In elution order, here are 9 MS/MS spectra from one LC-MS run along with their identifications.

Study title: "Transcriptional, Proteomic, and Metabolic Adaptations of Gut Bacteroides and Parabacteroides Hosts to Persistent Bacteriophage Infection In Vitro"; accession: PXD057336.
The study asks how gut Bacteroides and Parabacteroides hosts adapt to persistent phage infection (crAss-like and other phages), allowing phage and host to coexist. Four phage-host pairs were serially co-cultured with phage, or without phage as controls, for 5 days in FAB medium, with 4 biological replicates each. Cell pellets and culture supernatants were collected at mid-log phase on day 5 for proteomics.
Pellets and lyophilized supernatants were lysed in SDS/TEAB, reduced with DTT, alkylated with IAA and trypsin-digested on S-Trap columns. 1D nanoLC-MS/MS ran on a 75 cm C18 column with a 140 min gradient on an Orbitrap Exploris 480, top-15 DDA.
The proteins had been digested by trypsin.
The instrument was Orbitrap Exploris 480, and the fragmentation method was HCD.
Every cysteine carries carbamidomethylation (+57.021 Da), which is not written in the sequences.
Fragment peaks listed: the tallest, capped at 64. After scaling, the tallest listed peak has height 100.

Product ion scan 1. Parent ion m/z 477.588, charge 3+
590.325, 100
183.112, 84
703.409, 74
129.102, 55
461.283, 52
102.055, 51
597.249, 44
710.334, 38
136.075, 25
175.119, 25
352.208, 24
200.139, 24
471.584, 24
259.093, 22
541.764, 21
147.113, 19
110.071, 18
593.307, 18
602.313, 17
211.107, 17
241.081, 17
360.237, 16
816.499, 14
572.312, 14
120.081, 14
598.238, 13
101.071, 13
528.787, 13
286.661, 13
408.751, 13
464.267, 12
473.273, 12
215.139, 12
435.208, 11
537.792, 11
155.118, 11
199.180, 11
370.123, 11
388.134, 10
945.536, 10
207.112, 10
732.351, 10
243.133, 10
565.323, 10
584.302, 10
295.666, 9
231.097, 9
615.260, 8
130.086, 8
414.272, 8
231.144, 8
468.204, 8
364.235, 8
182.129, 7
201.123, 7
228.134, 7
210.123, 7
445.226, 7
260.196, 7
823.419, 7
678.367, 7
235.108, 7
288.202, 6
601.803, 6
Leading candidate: QVEEEIIETGKR
Probability: 99%
Precursor neutral mass: 1429.742 Da
Labelled peaks: 101.07: a1, 102.06: imm. E, 175.12: y1, 200.14: a2, 210.12: b2-H2O, 211.11: b2-NH3, 215.14: int. EI-CO, 228.13: b2, 231.10: int. ET, 231.14: y4^2, 241.08: int. EE-H2O, 243.13: int. EI, 259.09: int. EE, 286.66: y5-H2O^2, 295.67: y5^2, 352.21: y6^2, 360.24: y3, 370.12: int. EEE-H2O, 388.13: int. EEE, 408.75: y7^2, 461.28: y4, 464.27: y8-H2O^2, 468.20: b4-H2O, 471.58: precursor-H2O^3, 473.27: y8^2, 528.79: y9-H2O^2, 537.79: y9^2, 572.31: y5-H2O, 590.33: y5, 593.31: y10-H2O^2, 597.25: b5-H2O, 598.24: b5-NH3, 602.31: y10^2, 615.26: b5, 703.41: y6, 710.33: b6-H2O, 816.50: y7, 823.42: b7-H2O, 945.54: y8

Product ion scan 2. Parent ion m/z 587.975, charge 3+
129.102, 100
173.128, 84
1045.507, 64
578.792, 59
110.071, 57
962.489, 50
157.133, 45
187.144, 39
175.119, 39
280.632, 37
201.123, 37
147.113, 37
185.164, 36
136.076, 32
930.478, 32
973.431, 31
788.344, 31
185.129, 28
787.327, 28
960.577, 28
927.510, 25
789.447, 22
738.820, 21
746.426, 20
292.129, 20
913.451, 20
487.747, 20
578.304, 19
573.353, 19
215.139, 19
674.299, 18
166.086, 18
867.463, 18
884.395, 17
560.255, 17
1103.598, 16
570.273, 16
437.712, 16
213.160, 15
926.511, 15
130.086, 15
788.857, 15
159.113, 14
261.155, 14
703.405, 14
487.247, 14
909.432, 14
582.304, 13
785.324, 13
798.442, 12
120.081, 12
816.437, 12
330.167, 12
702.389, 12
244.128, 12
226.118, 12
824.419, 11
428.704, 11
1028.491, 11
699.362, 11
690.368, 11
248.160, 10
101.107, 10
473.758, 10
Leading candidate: HTSPHVTNVVEVDVTK
Probability: 90%
Precursor neutral mass: 1760.903 Da
Labelled peaks: 101.11: imm. K, 110.07: imm. H, 129.10: y1-H2O, 130.09: y1-NH3, 147.11: y1, 248.16: y2, 280.63: b5^2, 330.17: b6^2, 428.70: b8-H2O^2, 437.71: b8^2, 487.25: b9^2, 560.26: b5, 582.30: precursor-NH3^3, 690.37: y6, 1103.60: y10
Probable second peptide in the scan: KDNNEWLVR (2+), giving 175.12: y1, 244.13: b2, 573.35: y4, 702.39: y5, 816.44: y6, 930.48: y7, 1045.51: y8

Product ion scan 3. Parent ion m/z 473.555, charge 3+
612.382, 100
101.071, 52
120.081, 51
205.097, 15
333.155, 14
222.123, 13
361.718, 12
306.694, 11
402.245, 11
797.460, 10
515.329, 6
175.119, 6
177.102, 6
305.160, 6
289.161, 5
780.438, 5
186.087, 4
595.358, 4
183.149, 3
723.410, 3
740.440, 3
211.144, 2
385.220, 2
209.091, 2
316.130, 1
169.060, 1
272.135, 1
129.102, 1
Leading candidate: GAGEESEEDLLNR
Probability: 85%
Precursor neutral mass: 1417.643 Da
Labelled peaks: 101.07: a2, 175.12: y1, 186.09: b3, 272.14: y2-NH3, 289.16: y2, 385.22: y3-NH3, 402.25: y3, 515.33: y4

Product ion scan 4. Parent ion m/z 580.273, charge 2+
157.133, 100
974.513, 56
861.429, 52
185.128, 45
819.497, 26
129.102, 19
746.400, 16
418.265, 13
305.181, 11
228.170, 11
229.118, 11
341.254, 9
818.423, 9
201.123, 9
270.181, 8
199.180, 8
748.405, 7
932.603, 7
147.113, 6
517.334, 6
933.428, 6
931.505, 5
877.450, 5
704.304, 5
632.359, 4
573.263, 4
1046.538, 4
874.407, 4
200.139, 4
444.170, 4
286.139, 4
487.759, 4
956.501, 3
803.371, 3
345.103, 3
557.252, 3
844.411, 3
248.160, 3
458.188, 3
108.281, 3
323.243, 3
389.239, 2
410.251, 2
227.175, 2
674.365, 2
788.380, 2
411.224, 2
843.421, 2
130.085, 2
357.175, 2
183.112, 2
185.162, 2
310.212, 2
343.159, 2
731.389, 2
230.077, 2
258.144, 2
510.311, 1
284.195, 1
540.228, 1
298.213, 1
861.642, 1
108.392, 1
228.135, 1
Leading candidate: DGIAVMPDADR
Probability: 90%
Precursor neutral mass: 1158.531 Da
Labelled peaks: 258.14: a3, 286.14: b3, 357.18: b4, 573.26: y5, 704.30: y6, 803.37: y7, 874.41: y8
Probable second peptide in the scan: IDISNEVLEK (2+), giving 147.11: y1, 229.12: b2, 389.24: y3, 731.39: y6, 818.42: y7, 931.51: y8, 1046.54: y9

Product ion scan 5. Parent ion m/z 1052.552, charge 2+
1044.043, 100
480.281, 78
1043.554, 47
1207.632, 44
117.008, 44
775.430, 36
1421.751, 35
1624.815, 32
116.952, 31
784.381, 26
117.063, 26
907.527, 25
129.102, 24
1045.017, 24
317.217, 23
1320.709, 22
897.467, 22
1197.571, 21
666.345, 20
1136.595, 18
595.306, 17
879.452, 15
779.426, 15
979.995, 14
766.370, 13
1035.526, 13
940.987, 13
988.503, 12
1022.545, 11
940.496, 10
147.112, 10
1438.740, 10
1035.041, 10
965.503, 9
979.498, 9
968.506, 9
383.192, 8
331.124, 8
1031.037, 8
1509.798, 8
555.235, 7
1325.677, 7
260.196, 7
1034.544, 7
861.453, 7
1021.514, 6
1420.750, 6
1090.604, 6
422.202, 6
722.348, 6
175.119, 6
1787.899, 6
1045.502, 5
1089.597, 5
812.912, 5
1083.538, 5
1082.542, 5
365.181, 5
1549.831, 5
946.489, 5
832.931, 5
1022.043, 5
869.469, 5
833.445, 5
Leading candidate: [Gln->pyro-Glu]-QIGTGDKTIANDKLADYGLK
Probability: 99%
Precursor neutral mass: 2103.089 Da
Labelled peaks: 129.10: y1-H2O, 147.11: y1, 260.20: y2, 317.22: y3, 331.12: int. GTGD, 365.18: b4-H2O, 383.19: b4, 422.20: b5-H2O, 480.28: y4, 555.24: b6, 595.31: y5, 666.35: y6, 766.37: b8-H2O, 775.43: y14^2, 779.43: y7, 784.38: b8, 812.91: b16^2, 832.93: y15^2, 861.45: y16^2, 869.47: a9, 879.45: b9-H2O, 897.47: b9, 907.53: y8, 940.50: y18^2, 968.51: b10, 979.50: b19^2, 980.00: b19^2 iso1, 988.50: y19-NH3^2, 1022.55: y9, 1043.55: precursor-H2O^2, 1044.04: precursor-NH3^2, 1082.54: b11, 1083.54: b11 iso1, 1136.60: y10, 1197.57: b12, 1207.63: y11, 1320.71: y12, 1325.68: b13, 1420.75: b14-H2O, 1421.75: y13, 1438.74: b14, 1509.80: b15, 1549.83: y14, 1624.82: b16, 1787.90: b17

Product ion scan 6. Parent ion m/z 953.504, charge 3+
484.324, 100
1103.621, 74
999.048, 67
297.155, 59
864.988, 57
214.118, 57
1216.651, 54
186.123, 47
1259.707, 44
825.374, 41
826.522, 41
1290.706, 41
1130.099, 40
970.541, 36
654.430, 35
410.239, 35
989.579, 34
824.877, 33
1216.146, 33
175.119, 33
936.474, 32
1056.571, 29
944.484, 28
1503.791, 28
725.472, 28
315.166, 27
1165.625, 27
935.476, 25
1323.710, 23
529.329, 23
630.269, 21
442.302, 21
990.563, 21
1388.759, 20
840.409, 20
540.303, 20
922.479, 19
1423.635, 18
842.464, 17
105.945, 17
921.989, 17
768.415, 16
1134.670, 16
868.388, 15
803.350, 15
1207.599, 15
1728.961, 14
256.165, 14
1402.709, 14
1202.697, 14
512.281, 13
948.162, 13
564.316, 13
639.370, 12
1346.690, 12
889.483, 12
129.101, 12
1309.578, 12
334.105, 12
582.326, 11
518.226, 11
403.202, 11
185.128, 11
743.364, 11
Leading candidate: NVTITAFDGPNPAGNVGVQINHISPVVK
Probability: 90%
Protein match: Na(+)-translocating NADH-quinone reductase subunit A (nqrA, A0A412NXR9) | Organism: Bacteroides intestinalis | Precursor neutral mass: 2857.490 Da
Labelled peaks: 129.10: y1-H2O, 186.12: a2, 214.12: b2, 256.17: y5-H2O^2, 297.16: b3-H2O, 315.17: b3, 410.24: b4-H2O, 442.30: y4, 512.28: b5-NH3, 529.33: y5, 582.33: b6-H2O, 864.99: y17^2, 970.54: y19^2, 989.58: y9-NH3, 999.05: y20^2, 1056.57: y21^2, 1130.10: y22^2, 1134.67: y10, 1165.63: y23^2, 1216.15: y24^2, 1216.65: y24^2 iso1, 1728.96: y17

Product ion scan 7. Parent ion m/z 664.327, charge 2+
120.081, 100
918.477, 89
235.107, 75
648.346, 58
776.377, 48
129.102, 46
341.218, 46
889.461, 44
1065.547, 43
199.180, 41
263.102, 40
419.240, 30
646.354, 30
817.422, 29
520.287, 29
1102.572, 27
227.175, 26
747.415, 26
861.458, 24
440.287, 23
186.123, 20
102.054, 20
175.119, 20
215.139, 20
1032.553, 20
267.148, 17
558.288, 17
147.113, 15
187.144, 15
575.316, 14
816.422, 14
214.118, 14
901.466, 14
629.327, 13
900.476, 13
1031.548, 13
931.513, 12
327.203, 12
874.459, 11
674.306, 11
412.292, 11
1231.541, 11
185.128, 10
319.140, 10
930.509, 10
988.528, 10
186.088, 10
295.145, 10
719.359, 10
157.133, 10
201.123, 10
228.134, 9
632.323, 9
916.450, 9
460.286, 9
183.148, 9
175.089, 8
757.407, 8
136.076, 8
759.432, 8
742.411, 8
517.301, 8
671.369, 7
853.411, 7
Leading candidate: DFFGNVQTPFR
Probability: 99%
Protein match: Ribosomal RNA small subunit methyltransferase H (rsmH, A0A139KTV4) | Organism: Bacteroides intestinalis | Precursor neutral mass: 1326.639 Da
Labelled peaks: 120.08: imm. F, 175.12: y1, 186.12: int. NV-CO, 214.12: int. NV, 228.13: int. VQ, 235.11: a2, 263.10: b2, 267.15: int. FF-CO, 295.15: int. FF, 319.14: int. FGN, 419.24: y3, 520.29: y4, 648.35: y5, 747.42: y6, 861.46: y7, 900.48: y8-H2O, 918.48: y8, 1065.55: y9
Probable second peptide in the scan: IINVLGSDGKLAE (2+), giving 227.18: b2, 341.22: b3, 440.29: b4, 517.30: y5, 632.32: y6, 719.36: y7, 776.38: y8, 889.46: y9, 988.53: y10, 1102.57: y11

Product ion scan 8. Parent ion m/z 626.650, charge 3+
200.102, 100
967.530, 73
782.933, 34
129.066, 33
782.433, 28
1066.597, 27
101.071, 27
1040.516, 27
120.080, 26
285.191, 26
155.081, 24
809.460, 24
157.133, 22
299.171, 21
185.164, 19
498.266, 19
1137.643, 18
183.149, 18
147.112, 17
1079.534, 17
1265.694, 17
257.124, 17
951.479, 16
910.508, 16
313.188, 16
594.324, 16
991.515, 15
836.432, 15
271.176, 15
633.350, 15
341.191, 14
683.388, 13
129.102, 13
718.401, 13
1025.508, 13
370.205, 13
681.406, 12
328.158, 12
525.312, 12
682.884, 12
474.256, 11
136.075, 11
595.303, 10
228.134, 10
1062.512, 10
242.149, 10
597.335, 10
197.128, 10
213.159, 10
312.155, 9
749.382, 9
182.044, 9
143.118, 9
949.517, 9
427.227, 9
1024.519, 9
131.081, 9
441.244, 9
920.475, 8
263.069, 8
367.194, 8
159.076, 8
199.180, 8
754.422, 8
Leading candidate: ESLMQPIQDEIYNAVK
Probability: 90%
Precursor neutral mass: 1876.928 Da
Labelled peaks: 101.07: imm. Q, 129.10: y1-H2O, 136.08: imm. Y, 147.11: y1, 312.16: b3-H2O, 594.32: y5, 951.48: y8, 1062.51: y9-NH3, 1079.53: y9
Probable second peptide in the scan: GAAIGAAVGAAVGTGAGVAIGHK (3+), giving 129.07: b2, 200.10: b3, 313.19: b4, 341.19: y3, 441.24: b6, 525.31: y5, 681.41: y7, 809.46: y9, 910.51: y10, 967.53: y11, 1066.60: y12, 1137.64: y13, 1265.69: y15

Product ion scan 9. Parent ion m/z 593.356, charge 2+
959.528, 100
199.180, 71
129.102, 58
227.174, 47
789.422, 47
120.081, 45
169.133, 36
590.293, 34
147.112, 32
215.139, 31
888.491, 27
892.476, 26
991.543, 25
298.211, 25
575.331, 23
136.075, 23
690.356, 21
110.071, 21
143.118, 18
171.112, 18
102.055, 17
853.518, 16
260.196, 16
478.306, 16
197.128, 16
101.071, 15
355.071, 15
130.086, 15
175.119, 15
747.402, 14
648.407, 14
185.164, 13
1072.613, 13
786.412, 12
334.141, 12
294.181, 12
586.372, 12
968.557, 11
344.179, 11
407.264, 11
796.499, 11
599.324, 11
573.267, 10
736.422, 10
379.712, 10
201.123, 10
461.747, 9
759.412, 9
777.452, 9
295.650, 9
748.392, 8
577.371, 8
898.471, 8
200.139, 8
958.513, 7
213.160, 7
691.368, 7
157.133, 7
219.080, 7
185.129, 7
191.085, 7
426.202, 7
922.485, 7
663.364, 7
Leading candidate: ILAVVDWLTR
Probability: 99%
Precursor neutral mass: 1184.697 Da
Labelled peaks: 175.12: y1, 199.18: a2, 227.17: b2, 298.21: b3, 575.33: y4, 690.36: y5, 789.42: y6, 888.49: y7, 959.53: y8, 1072.61: y9
Probable second peptide in the scan: AKDFQPVVDEAVALFK (3+), giving 147.11: y1, 200.14: b2, 294.18: y2, 407.26: y3, 577.37: y5, 590.29: b5, 648.41: y6, 777.45: y7, 786.41: b7, 892.48: y8, 991.54: y9